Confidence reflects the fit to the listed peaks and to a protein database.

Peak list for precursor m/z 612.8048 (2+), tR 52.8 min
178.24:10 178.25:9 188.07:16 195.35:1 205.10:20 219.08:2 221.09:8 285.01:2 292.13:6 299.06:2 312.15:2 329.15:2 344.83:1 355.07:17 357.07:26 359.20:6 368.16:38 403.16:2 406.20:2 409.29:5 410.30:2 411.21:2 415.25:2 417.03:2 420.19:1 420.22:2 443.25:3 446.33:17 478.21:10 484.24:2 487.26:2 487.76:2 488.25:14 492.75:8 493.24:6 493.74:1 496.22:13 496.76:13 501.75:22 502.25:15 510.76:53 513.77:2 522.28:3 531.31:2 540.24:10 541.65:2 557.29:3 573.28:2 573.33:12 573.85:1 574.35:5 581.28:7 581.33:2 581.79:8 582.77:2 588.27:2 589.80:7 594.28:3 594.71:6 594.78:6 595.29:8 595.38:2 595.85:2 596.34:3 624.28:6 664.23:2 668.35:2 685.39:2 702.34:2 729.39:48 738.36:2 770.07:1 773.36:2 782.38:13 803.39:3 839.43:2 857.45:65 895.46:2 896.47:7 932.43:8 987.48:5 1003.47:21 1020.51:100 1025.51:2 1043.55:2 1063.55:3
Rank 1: TTRELQQYW - 0.99
Mods: none; Theoretical neutral mass: 1223.5935 Da; Mass error: +1.3 ppm; Share of listed intensity explained: 55%; Protein match: Sorting nexin-20 (SNX20, Q7Z614); Organism: Homo sapiens; Neutral mass: 1223.595 Da; Stretches of unproven order: T1-R3
Ions assigned:
205.10: y1
292.13: QY internal
359.20: b3
368.16: y2
420.19: QQY internal
420.22: b7-18^2
478.21: y3-18
488.25: b4
496.22: y3
501.75: b8-18^2
502.25: b8-17^2
510.76: b8^2
624.28: y4
729.39: b6
857.45: b7
1020.51: b8

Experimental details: Sample: Homo sapiens. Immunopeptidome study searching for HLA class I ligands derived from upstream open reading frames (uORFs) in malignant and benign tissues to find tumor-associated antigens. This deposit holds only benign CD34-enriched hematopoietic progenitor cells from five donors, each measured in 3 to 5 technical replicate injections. The sample: material: CD34-enriched hematopoietic progenitor cells from mobilized blood; clinical group: benign (no hematological malignancy); extract: HLA class I peptides (W6/32 immunoaffinity); method: nano-LC-MS/MS, Orbitrap Fusion Lumos, CID, positive. A protease was not used on the sample before the peptides were measured. Fragment ions were generated by CID.